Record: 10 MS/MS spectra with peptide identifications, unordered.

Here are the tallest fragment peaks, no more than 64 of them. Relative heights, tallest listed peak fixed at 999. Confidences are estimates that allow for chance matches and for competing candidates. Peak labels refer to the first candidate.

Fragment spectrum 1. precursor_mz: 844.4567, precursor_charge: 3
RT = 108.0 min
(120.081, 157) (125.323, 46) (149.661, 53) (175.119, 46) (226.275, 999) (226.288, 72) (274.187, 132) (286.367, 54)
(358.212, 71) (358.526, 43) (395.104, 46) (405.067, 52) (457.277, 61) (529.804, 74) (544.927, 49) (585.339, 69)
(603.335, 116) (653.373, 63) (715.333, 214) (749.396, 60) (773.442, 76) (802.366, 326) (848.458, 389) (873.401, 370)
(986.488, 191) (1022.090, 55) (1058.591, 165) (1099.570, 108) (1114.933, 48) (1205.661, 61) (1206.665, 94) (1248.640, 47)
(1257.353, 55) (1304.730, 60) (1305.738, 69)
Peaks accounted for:
y1 +R	175.119
y2 +V	274.187
y6	715.333
y7 +S	802.366
y8 +A	873.401
y9 +L	986.488
y10 +L	1099.570
b7	749.396
b8 +V	848.458
b10 +PI	1058.591
b10++	529.804
b11 +F	1205.661
b11++	603.335
b12 +V	1304.730
b14++ +QL	773.442
PIF internal	358.212
VPIF internal	457.277
PIFVQ internal	585.339
imm F	120.081
b12 isotope	1305.738
Leading candidate: VVIDHNAVPIFVQLLASPNDDVR
Est. probability: 99%

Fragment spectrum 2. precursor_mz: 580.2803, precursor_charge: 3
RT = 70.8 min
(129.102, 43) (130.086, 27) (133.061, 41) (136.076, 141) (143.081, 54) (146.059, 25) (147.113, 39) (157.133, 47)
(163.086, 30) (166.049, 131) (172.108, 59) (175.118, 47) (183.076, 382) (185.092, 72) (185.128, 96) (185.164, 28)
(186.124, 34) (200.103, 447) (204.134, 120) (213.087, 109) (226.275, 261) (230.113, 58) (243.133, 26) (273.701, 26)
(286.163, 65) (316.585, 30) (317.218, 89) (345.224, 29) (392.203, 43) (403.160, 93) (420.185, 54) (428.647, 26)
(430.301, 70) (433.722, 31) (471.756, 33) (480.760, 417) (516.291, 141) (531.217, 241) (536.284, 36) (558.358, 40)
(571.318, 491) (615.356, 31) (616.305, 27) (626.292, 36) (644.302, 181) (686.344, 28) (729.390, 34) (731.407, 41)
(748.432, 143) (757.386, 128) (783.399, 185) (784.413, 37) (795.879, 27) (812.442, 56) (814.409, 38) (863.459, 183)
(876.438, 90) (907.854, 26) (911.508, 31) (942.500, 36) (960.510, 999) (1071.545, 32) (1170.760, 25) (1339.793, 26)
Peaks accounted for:
y1 +R	175.118
y3 +VA	345.224
y5 +PE	571.318
y5++	286.163
y6 +D	686.344
y7 +P	783.399
y7++	392.203
b2 +AA	143.081
y8-H2O++	433.722
imm Y	136.076
Leading candidate: AALESYGYTPDPEVAR
Est. probability: 90%

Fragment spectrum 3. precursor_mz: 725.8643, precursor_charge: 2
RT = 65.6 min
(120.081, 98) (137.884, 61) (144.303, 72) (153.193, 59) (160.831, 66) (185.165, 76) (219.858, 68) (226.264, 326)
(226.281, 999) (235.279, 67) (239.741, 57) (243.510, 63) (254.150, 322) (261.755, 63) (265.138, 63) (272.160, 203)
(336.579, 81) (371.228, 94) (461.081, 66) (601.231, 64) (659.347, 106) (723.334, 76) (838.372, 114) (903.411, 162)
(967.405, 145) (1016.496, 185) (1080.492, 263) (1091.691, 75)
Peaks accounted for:
y7	723.334
y8 +D	838.372
y9 +E	967.405
y10 +I	1080.492
b3 +GTL	272.160
b4 +V	371.228
y7-CH4SO	659.347
y9-CH4SO	903.411
y10-CH4SO	1016.496
b3-H2O	254.150
Leading candidate: GTLVIEDSGIGM(ox)SR
Est. probability: 90%

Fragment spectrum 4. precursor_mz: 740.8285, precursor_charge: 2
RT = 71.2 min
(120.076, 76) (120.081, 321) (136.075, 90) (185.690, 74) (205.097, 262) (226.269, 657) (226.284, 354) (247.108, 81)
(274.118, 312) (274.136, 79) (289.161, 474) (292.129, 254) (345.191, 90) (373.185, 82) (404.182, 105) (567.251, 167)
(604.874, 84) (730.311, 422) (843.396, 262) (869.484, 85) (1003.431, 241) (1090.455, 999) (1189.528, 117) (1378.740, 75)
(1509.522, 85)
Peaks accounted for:
y2 +NR	289.161
y4 +YD	567.251
y5 +Y	730.311
y6 +L	843.396
y7 +C(cam)	1003.431
y8 +S	1090.455
y9 +V	1189.528
b2 +FG	205.097
b3 +S	292.129
b3-H2O	274.118
b4-H2O	373.185
imm F	120.081
imm Y	136.075
Leading candidate: FGSVSC(cam)LYYDNR
Est. probability: 99%

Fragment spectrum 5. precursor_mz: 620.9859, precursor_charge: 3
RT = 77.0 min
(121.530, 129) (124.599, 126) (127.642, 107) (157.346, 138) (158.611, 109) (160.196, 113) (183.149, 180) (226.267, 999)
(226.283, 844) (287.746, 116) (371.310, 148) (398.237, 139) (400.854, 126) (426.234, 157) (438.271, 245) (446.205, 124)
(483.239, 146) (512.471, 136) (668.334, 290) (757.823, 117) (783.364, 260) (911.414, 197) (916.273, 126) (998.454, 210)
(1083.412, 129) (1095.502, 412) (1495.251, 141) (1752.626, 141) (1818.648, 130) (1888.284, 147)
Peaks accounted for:
y6	668.334
y7 +D	783.364
y8 +Q	911.414
y9 +S	998.454
y10 +P	1095.502
b4	426.234
a4	398.237
PIVQ internal	438.271
Leading candidate: TNPIVQIPSQDGTSFTR
Est. probability: 90%

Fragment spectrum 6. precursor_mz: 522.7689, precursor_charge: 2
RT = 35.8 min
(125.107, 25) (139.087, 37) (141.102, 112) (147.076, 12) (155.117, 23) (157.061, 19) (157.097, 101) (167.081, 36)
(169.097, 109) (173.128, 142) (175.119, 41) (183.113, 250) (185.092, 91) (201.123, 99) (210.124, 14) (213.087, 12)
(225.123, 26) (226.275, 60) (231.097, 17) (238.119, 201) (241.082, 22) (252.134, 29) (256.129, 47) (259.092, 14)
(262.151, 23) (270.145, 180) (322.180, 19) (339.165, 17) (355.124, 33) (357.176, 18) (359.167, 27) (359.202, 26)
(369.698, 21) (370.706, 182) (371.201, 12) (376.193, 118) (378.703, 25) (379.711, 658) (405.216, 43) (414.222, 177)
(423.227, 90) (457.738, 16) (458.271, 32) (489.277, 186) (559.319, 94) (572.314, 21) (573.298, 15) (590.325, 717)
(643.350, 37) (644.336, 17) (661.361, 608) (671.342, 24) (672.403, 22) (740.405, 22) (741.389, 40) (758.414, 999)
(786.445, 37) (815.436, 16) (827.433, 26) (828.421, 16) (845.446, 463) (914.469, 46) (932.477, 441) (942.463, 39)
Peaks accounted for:
y1 +R	175.119
y3 +SP	359.202
y4 +V	458.271
y5 +T	559.319
y6 +I	672.403
y7 +N	786.445
b2 +EE	259.092
b2-H2O	241.082
b3-H2O	355.124
a2	231.097
Leading candidate: EENITVSPR
Est. probability: 90%

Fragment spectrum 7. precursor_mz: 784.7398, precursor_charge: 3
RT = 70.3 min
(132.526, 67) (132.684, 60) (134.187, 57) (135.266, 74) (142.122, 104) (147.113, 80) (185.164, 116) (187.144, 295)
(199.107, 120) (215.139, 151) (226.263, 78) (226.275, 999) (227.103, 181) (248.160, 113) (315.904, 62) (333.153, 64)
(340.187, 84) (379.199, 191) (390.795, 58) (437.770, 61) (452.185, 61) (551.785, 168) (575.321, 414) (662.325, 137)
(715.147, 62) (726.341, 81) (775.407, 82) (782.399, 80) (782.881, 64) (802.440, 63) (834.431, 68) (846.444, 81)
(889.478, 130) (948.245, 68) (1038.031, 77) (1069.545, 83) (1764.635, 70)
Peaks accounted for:
y1 +K	147.113
y2 +T	248.160
y3 +M	379.199
y5 +PV	575.321
y7 +NL	802.440
y8 +S	889.478
y19++	1069.545
b2 +IT	215.139
a2	187.144
PEI internal	340.187
PEINAH internal	662.325
Leading candidate: ITPEINAHLAQQM(ox)SNLPVMTK
Est. probability: 90%

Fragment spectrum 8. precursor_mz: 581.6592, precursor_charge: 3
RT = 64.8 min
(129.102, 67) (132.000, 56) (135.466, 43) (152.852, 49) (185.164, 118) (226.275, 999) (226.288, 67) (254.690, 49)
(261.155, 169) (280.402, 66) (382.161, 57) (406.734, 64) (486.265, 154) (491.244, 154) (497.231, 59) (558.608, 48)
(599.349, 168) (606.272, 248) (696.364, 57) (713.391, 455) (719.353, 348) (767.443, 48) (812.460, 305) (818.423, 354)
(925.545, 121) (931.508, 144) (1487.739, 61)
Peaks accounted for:
y2 +NK	261.155
y4 +TE	491.244
y5 +D	606.272
y6 +I	719.353
y7 +V	818.423
y8 +L	931.508
b6	486.265
b7 +I	599.349
b8 +N	713.391
b9 +V	812.460
b9++	406.734
b10 +L	925.545
y1-H2O	129.102
b8-NH3	696.364
Leading candidate: KAASAGINVLVIDTENK
Est. probability: 99%

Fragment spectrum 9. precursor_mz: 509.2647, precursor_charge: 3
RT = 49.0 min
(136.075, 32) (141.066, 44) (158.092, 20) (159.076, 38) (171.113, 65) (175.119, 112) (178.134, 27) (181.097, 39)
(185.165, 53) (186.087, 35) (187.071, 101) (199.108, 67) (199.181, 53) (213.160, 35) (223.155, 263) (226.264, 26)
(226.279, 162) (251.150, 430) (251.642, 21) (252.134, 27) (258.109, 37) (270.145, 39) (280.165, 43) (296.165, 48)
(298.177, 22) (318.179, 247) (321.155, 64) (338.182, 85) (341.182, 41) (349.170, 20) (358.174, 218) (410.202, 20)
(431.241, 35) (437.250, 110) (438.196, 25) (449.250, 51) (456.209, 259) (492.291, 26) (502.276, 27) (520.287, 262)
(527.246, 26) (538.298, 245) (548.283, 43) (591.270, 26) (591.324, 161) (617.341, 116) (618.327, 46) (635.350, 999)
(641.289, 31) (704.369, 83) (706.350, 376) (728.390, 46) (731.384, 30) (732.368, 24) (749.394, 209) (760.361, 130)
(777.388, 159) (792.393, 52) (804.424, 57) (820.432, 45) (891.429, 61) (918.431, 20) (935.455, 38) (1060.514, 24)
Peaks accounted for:
y1 +R	175.119
y2 +Y	338.182
y3 +V	437.250
y4 +T	538.298
y5 +P	635.350
y5++	318.179
y6 +N	749.394
y7 +A	820.432
y8 +D	935.455
b2 +HL	251.150
b4 +PT	449.250
b5 +A	520.287
b6 +A	591.324
b6++	296.165
b7 +D	706.350
b8 +A	777.388
b9 +N	891.429
y1-NH3	158.092
y2-NH3	321.155
y5-H2O	617.341
y5-NH3	618.327
y6-H2O	731.384
y6-NH3	732.368
y8-NH3	918.431
b4-H2O	431.241
b5-H2O	502.276
b5-H2O++	251.642
a2	223.155
a5	492.291
AD-CO internal	159.076
PT-CO internal	171.113
PT-H2O internal	181.097
AN internal	186.087
AD internal	187.071
PT internal	199.108
PTA-H2O internal	252.134
AAD internal	258.109
PTA internal	270.145
PTV-H2O internal	280.165
PTV internal	298.177
PTAA internal	341.182
PTAAD internal	456.209
PTAADA internal	527.246
imm Y	136.075
Leading candidate: HLPTAADANPTVYR
Est. probability: 99%

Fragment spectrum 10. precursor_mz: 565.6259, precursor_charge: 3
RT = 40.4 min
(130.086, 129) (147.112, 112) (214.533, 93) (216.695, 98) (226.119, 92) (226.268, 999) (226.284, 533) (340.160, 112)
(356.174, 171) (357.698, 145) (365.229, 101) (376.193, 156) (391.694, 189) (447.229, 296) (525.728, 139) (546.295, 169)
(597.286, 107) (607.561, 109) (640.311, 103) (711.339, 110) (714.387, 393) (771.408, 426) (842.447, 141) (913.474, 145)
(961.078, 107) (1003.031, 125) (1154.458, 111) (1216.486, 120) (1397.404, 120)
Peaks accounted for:
y4	376.193
y5 +A	447.229
y6 +V	546.295
y8 +PA	714.387
y8++	357.698
y9 +G	771.408
y10 +A	842.447
y11 +A	913.474
b7	640.311
b8 +A	711.339
AGP internal	226.119
QGPG internal	340.160
Leading candidate: QQGPGTAAAAAGPAVAGSGR
Est. probability: 90%

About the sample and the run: The study's record names Synechocystis sp. PCC 6803 and Chlamydomonas reinhardtii. Experimental condition: extract: co-immunoprecipitation eluate, in-gel trypsin digest. Proteolysis was carried out with trypsin. Dissociation method: HCD.